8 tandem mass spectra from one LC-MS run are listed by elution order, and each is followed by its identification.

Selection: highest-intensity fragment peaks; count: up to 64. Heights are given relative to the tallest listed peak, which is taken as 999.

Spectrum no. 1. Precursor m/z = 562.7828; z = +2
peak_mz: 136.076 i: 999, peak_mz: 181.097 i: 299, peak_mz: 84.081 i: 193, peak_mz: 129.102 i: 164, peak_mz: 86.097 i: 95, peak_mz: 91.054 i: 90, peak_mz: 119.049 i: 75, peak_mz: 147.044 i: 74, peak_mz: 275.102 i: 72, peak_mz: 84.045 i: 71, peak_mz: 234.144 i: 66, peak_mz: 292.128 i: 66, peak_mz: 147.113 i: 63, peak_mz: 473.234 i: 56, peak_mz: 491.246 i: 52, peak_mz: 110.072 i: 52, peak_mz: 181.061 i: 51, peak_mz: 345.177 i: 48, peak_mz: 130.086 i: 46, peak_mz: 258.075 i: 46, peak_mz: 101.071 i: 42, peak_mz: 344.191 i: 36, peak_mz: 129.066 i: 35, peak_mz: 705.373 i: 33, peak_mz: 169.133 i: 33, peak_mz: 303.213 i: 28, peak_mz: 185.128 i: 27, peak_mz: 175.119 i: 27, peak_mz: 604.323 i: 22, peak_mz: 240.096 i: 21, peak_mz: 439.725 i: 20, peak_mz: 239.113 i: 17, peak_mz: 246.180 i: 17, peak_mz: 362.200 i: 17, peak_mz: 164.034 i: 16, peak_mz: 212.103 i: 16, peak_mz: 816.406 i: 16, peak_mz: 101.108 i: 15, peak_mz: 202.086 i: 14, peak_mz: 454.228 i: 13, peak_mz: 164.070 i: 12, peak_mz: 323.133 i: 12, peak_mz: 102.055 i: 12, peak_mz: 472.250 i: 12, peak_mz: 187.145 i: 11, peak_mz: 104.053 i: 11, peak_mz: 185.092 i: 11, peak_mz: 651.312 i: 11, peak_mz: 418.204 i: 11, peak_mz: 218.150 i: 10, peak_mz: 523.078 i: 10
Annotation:
| m/z | ion |
|---|---|
| 84.045 | imm. E-H2O |
| 84.081 | imm. K-NH3 |
| 86.097 | imm. L/I |
| 101.071 | imm. Q |
| 101.108 | imm. K |
| 102.055 | imm. E |
| 129.102 | y1-H2O |
| 130.086 | y1-NH3 |
| 136.076 | imm. Y |
| 147.113 | y1 |
| 234.144 | y2 |
| 275.102 | b2-NH3 |
| 292.128 | b2 |
| 344.191 | y3-H2O |
| 345.177 | y3-NH3 |
| 362.200 | y3 |
| 472.250 | y8-H2O^2 |
| 473.234 | y4-H2O |
| 491.246 | y4 |
| 604.323 | y5 |
| 705.373 | y6 |
| 816.406 | y7-NH3 |
Leading candidate: YQQTIEQSK (confidence 99%)
Share of listed intensity explained: 67%

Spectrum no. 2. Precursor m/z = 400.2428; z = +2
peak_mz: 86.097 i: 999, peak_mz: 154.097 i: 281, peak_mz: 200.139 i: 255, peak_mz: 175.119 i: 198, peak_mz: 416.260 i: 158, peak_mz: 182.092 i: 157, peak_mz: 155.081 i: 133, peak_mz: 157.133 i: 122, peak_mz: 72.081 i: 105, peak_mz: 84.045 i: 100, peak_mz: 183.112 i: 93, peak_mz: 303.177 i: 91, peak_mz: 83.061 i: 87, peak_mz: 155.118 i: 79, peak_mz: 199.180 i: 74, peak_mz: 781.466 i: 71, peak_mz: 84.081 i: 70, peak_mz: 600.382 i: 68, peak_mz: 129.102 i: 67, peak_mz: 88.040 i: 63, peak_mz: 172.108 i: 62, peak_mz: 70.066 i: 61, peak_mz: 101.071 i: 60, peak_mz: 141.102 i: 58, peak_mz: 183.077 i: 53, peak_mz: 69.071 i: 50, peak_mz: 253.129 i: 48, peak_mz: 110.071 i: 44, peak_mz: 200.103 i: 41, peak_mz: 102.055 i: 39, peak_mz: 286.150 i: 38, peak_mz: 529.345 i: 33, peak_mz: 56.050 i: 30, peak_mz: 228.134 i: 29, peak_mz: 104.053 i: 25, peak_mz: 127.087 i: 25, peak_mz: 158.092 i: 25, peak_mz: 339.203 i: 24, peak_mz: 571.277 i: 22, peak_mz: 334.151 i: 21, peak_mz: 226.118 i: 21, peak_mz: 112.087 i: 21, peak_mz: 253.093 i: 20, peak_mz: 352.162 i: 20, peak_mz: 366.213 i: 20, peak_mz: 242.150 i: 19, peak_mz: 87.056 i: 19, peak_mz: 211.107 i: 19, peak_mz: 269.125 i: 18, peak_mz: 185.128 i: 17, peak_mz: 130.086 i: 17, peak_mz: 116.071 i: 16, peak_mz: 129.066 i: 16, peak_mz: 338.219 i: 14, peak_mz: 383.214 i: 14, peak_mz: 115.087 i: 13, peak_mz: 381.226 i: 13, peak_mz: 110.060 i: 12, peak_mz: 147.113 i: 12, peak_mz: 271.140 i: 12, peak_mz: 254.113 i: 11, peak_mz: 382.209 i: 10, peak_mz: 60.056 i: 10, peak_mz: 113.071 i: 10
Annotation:
| m/z | ion |
|---|---|
| 84.045 | imm. Q-NH3 |
| 86.097 | imm. L/I |
| 101.071 | a1 |
| 112.087 | imm. R-NH3 |
| 157.133 | int AI-CO |
| 158.092 | y1-NH3 |
| 172.108 | a2 |
| 175.119 | y1 |
| 182.092 | b2-H2O |
| 183.077 | b2-NH3 |
| 185.128 | int AI |
| 200.103 | b2 |
| 242.150 | int LQ |
| 253.129 | b3-H2O |
| 254.113 | b3-NH3 |
| 271.140 | b3 |
| 286.150 | y2-NH3 |
| 303.177 | y2 |
| 366.213 | b4-H2O |
| 416.260 | y3 |
| 529.345 | y4 |
| 600.382 | y5 |
Leading candidate: QAAILQR (confidence 99%)
Share of listed intensity explained: 53%

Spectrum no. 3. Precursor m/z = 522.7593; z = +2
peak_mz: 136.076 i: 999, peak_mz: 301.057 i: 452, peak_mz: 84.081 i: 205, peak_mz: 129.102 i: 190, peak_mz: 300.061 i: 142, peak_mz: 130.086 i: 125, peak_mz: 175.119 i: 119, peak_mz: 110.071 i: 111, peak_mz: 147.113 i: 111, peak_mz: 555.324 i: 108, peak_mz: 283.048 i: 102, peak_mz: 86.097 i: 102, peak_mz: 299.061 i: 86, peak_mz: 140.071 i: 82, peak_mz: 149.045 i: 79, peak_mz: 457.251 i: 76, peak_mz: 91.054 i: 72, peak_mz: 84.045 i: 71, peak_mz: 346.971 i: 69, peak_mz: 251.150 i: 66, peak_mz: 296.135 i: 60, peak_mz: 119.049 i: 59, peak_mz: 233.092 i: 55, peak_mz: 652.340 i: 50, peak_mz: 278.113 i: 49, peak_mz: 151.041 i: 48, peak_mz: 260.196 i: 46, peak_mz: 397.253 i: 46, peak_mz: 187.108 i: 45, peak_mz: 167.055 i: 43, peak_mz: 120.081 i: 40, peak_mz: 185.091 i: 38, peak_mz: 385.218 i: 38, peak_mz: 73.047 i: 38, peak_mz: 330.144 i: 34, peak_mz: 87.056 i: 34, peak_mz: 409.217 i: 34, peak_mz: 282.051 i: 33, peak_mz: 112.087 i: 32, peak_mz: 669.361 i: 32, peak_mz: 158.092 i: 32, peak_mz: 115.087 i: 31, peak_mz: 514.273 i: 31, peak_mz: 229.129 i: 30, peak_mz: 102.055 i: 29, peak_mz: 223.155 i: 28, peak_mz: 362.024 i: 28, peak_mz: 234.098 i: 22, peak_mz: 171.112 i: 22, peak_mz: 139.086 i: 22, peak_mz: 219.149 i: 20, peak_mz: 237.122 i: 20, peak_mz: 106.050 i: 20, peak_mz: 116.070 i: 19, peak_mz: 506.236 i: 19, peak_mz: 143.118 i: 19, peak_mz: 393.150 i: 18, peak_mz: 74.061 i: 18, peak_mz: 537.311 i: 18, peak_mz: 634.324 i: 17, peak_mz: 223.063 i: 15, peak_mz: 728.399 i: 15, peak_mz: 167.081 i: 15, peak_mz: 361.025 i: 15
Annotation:
| m/z | ion |
|---|---|
| 74.061 | imm. T |
| 84.045 | a1 |
| 84.081 | imm. K-NH3 |
| 86.097 | imm. L/I |
| 87.056 | imm. N |
| 110.071 | imm. H |
| 129.102 | y1-H2O |
| 130.086 | y1-NH3 |
| 136.076 | imm. Y |
| 147.113 | y1 |
| 185.091 | a2 |
| 260.196 | y2 |
| 296.135 | int GTH |
| 397.253 | y3 |
| 409.217 | int GTHL |
| 537.311 | y5-H2O |
| 555.324 | y5 |
| 652.340 | y6-NH3 |
| 669.361 | y6 |
Leading candidate: (pyro)-QTYNGTHLK (confidence 99%)
Share of listed intensity explained: 51%

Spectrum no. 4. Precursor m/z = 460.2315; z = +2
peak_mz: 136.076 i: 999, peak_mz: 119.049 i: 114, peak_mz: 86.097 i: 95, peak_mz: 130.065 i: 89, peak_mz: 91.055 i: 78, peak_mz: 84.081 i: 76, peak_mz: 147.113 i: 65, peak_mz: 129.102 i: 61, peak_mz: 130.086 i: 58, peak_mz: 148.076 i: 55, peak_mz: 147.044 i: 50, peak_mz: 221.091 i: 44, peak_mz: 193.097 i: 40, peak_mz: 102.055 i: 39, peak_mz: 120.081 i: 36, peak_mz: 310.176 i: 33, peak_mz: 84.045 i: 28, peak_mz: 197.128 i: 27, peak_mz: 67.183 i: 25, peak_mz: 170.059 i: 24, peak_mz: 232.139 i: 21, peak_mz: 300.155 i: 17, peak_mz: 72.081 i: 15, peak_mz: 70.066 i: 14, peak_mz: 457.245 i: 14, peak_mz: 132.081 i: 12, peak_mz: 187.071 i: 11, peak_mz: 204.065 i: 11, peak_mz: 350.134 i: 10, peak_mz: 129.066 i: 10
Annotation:
| m/z | ion |
|---|---|
| 84.045 | imm. E-H2O |
| 84.081 | imm. K-NH3 |
| 86.097 | imm. L/I |
| 102.055 | imm. E |
| 120.081 | imm. F |
| 129.102 | y1-H2O |
| 130.086 | y1-NH3 |
| 136.076 | imm. Y |
| 147.113 | y1 |
| 187.071 | int GE |
| 193.097 | a2 |
| 221.091 | b2 |
| 300.155 | int GEI |
| 310.176 | y2 |
| 350.134 | b3 |
| 457.245 | y3 |
Leading candidate: YGEIFYK (confidence 99%)
Share of listed intensity explained: 75%

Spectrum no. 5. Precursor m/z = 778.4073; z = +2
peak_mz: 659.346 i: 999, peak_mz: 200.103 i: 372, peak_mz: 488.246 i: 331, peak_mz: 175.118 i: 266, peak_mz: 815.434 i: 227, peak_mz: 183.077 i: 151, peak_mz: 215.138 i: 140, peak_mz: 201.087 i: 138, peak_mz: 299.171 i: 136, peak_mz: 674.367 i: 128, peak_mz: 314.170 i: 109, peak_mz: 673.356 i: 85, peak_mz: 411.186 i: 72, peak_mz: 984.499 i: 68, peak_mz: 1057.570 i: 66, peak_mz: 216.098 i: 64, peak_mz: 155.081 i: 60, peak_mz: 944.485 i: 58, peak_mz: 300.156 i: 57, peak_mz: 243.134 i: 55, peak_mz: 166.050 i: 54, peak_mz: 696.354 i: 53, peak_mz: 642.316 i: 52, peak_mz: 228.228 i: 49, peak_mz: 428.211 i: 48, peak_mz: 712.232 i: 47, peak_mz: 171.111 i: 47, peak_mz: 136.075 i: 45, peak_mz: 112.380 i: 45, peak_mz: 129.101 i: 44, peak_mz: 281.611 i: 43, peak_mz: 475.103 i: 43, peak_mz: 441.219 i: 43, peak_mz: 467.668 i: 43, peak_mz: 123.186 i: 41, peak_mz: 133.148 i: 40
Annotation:
| m/z | ion |
|---|---|
| 155.081 | int PG |
| 171.111 | int VA |
| 175.118 | y1 |
| 183.077 | b2-NH3 |
| 200.103 | b2 |
| 201.087 | int AE |
| 215.138 | int EL-CO |
| 216.098 | int GAS |
| 243.134 | int EL |
| 299.171 | b3 |
| 300.156 | int VAE |
| 314.170 | int AEL |
| 428.211 | int QVAE |
| 488.246 | y5-NH3 |
| 642.316 | y7-NH3 |
| 659.346 | y7 |
| 815.434 | y9 |
| 944.485 | y10 |
| 1057.570 | y11 |
Leading candidate: AQVAELEGVPGASATR (confidence 90%)
Share of listed intensity explained: 78%

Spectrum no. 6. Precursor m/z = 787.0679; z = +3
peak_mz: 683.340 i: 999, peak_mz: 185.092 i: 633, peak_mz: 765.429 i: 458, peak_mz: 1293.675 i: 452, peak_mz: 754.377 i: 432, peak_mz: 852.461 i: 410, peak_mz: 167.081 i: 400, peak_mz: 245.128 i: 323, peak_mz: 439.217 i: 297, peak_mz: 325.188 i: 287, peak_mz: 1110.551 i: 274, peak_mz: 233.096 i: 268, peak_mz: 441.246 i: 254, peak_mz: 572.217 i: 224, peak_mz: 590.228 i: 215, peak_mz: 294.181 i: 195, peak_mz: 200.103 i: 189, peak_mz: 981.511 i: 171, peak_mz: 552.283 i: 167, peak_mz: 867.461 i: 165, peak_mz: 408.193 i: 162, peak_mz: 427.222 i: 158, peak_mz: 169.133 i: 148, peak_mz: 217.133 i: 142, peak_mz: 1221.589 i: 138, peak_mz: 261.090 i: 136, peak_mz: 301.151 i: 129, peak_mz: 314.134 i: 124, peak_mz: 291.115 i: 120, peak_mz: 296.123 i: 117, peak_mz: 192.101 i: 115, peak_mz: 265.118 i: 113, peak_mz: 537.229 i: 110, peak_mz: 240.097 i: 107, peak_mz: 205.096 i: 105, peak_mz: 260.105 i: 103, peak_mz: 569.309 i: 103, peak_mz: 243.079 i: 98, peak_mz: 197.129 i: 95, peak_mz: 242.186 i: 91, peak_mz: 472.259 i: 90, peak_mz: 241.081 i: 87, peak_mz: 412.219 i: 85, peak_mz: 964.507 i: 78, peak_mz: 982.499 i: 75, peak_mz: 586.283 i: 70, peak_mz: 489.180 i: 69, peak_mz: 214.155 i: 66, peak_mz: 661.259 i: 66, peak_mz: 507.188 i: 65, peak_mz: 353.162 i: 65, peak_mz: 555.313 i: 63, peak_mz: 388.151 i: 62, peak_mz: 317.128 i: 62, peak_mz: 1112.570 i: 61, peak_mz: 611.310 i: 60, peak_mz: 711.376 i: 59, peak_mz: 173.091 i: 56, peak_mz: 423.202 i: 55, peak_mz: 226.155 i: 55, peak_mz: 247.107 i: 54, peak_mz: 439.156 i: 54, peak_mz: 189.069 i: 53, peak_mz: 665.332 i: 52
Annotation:
| m/z | ion |
|---|---|
| 233.096 | a2 |
| 243.079 | b2-H2O |
| 261.090 | b2 |
| 296.123 | int PSE-H2O |
| 301.151 | int TAQ |
| 314.134 | int PSE |
| 408.193 | int PFY |
| 439.217 | y3 |
| 507.188 | b4-H2O |
| 537.229 | int PFYE |
| 586.283 | y4 |
| 665.332 | y5-H2O |
| 683.340 | y5 |
| 711.376 | y12^2 |
| 754.377 | y6 |
| 867.461 | y7 |
| 1293.675 | y11 |
Leading candidate: EMYTTAQIKPSEIIAPFYEK (confidence 90%)
Share of listed intensity explained: 35%
Probable second peptide in the scan: FGMQEESPVQFFK/2 at m/z 787.37, with b2 205.096, y2 294.181, y3 441.246, y4 569.309, y6 765.429, y7 852.461, y9 1110.551

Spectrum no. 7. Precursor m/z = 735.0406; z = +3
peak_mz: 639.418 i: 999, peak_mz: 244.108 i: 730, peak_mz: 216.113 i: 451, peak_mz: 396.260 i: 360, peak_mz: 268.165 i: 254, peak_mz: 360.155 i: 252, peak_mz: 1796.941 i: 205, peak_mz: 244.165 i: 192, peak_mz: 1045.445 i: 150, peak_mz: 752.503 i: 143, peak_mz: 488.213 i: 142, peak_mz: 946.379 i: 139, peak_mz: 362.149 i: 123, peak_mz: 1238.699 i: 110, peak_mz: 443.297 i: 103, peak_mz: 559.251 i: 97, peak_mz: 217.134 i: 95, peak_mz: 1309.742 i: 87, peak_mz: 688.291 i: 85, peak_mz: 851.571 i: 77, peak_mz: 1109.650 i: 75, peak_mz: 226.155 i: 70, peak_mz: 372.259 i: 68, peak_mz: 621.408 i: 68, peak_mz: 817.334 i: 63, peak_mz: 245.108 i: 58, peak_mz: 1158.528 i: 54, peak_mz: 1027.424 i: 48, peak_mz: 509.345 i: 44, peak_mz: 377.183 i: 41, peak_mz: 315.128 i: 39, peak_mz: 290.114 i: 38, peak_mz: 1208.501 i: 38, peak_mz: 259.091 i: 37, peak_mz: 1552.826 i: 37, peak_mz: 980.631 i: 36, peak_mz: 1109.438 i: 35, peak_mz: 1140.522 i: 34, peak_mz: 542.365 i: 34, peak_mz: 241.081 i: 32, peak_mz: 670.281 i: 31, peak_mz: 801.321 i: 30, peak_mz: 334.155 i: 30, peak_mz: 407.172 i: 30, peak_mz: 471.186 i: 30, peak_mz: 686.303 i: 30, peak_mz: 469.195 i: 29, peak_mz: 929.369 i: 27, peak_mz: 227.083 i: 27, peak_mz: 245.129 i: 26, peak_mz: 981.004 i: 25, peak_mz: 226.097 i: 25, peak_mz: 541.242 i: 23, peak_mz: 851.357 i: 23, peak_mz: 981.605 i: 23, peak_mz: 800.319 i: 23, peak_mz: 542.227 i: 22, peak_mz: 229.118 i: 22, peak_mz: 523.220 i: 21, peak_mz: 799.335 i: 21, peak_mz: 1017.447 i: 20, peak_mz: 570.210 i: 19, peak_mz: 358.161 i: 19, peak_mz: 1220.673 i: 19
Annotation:
| m/z | ion |
|---|---|
| 216.113 | a2 |
| 217.134 | int PF-CO |
| 226.097 | b2-H2O |
| 226.155 | y2-H2O |
| 229.118 | int EV |
| 241.081 | int EE-H2O |
| 244.108 | b2 |
| 244.165 | y2 |
| 245.129 | int PF |
| 259.091 | int EE |
| 268.165 | int PVA |
| 315.128 | int DQA |
| 358.161 | int EEV |
| 360.155 | int PFD |
| 372.259 | y3 |
| 396.260 | int PVAK |
| 407.172 | b3 |
| 443.297 | y4 |
| 488.213 | int PFDQ |
| 523.220 | int YPFD |
| 542.365 | y5 |
| 559.251 | int PFDQA |
| 639.418 | y6 |
| 688.291 | int PFDQAE |
| 752.503 | y7 |
| 851.571 | y8 |
| 1109.650 | y10 |
| 1220.673 | y11-H2O |
| 1238.699 | y11 |
| 1309.742 | y12 |
| 1552.826 | y14 |
| 1796.941 | y16 |
Leading candidate: GWYPFDQAEEEVIPVAKPK (confidence 99%)
Share of listed intensity explained: 78%

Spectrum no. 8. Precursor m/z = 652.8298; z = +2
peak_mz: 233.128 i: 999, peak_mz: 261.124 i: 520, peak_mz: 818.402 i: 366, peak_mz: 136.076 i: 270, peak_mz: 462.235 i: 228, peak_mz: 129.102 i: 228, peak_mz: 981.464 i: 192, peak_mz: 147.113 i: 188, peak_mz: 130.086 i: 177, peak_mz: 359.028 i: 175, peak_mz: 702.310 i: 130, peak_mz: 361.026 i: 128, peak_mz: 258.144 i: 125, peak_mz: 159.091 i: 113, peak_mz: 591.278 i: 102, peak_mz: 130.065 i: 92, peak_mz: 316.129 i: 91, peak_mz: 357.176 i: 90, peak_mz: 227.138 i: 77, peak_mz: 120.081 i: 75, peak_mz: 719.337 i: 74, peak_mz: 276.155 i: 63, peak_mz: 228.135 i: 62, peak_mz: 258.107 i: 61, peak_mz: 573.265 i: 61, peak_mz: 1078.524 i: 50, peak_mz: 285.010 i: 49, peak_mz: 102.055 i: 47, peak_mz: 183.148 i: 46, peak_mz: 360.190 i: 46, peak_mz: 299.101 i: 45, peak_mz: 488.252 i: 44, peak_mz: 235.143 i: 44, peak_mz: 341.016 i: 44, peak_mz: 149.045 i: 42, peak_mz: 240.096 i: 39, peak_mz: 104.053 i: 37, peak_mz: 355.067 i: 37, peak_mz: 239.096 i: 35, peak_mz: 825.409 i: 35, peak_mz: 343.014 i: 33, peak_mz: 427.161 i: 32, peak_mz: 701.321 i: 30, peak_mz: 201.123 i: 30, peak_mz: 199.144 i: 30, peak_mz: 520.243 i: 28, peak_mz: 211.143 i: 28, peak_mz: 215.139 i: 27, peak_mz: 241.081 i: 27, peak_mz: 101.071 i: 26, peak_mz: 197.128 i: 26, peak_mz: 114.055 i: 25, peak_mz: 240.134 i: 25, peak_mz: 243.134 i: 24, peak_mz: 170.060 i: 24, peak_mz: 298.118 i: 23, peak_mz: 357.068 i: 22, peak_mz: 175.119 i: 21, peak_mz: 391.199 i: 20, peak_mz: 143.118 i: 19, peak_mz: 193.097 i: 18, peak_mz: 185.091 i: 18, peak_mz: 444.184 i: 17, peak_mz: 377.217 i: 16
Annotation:
| m/z | ion |
|---|---|
| 101.071 | imm. Q |
| 102.055 | imm. E |
| 114.055 | b1 |
| 129.102 | y1-H2O |
| 130.086 | y1-NH3 |
| 136.076 | imm. Y |
| 147.113 | y1 |
| 159.091 | imm. W |
| 199.144 | a2 |
| 227.138 | b2 |
| 258.144 | y2-H2O |
| 276.155 | y2 |
| 357.176 | int VQE |
| 360.190 | int PYV |
| 391.199 | int YVQ |
| 462.235 | y3 |
| 488.252 | int PYVQ |
| 520.243 | int YVQE |
| 573.265 | y4-H2O |
| 591.278 | y4 |
| 701.321 | y5-H2O |
| 702.310 | y5-NH3 |
| 719.337 | y5 |
| 818.402 | y6 |
| 825.409 | b7-H2O |
| 981.464 | y7 |
| 1078.524 | y8 |
Leading candidate: (ac)-AIPYVQEWEK (confidence 99%)
Share of listed intensity explained: 48%

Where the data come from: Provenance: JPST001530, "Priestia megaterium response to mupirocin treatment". The material is from Priestia megaterium NBRC 15308 = ATCC 14581. Proteomic analysis of Priestia megaterium cells on a Q Exactive mass spectrometer. Experimental condition: strain: NBRC 15308 (ATCC 14581). Proteins were subjected to digestion with trypsin. MS used: Q Exactive.